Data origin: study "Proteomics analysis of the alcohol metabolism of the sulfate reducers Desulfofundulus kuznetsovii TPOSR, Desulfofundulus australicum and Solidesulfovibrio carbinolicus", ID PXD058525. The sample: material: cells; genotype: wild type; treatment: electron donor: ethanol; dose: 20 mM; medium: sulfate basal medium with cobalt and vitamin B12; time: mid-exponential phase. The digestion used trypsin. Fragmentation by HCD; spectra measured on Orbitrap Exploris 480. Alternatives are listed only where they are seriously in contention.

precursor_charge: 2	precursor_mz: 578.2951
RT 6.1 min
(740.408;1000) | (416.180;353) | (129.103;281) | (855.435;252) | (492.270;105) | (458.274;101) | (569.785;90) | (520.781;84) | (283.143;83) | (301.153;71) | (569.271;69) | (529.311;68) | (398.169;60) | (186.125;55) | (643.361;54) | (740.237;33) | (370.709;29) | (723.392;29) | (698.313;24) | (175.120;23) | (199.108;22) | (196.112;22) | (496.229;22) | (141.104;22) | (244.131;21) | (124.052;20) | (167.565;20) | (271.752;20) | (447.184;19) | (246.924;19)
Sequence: DGKDPNAPVSR (confidence 99%)
Modified residues: none
Explained intensity: 81%
Bonds covered: 8 of 10
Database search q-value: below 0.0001
Protein: Pilus assembly protein PilM (C3Y92_17070, A0A4P6HS51)
Annotated peaks: {"y1+": 175.120, "int(GK)": 186.125, "int(KD)": 244.131, "b3-H2O+": 283.143, "b3+": 301.153, "y7++": 370.709, "b4-H2O+": 398.169, "b4+": 416.180, "y4+": 458.274, "y9++": 492.270, "y10++": 520.781, "y5+": 529.311, "prec-NH3++": 569.785, "y6+": 643.361, "b7+": 698.313, "y7+": 740.408, "y8+": 855.435}